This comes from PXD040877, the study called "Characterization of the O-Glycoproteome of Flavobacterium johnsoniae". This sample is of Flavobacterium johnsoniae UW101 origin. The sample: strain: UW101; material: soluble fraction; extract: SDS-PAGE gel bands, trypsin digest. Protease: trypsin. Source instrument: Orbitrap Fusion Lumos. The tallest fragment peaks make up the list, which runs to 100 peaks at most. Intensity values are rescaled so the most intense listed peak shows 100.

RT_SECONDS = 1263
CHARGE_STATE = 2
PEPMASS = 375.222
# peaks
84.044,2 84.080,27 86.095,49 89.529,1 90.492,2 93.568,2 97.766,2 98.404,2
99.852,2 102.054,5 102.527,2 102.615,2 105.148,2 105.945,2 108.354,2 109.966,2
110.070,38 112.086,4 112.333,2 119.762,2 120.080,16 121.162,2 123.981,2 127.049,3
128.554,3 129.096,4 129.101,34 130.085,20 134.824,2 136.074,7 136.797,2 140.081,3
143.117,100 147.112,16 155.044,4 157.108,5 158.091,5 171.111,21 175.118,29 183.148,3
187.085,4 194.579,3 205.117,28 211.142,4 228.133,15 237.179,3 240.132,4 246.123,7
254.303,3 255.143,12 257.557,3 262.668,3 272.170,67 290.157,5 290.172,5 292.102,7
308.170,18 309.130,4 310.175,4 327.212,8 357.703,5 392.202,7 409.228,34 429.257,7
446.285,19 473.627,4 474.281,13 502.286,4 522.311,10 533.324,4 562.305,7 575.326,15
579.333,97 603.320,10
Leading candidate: GLGLHPR
Confidence in the match: confident
Molecular formula: C33H56N12O8; Calculated monoisotopic mass: 748.4344 Da; Intensity explained: 61%; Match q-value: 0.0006; Neutral mass: 748.429 Da
Fragment ions:
L/I immonium: 86.095
H immonium: 110.070
R-NH3 immonium: 112.086
a2+: 143.117
y1-H2O+: 157.108
y1-NH3+: 158.091
b2+: 171.111
y1+: 175.118
b3+: 228.133
y2-NH3+: 255.143
y2+: 272.170
y5++: 290.172
GLH internal: 308.170
y3-NH3+: 392.202
y3+: 409.228
y4+: 522.311
y5-NH3+: 562.305
b6+: 575.326
y5+: 579.333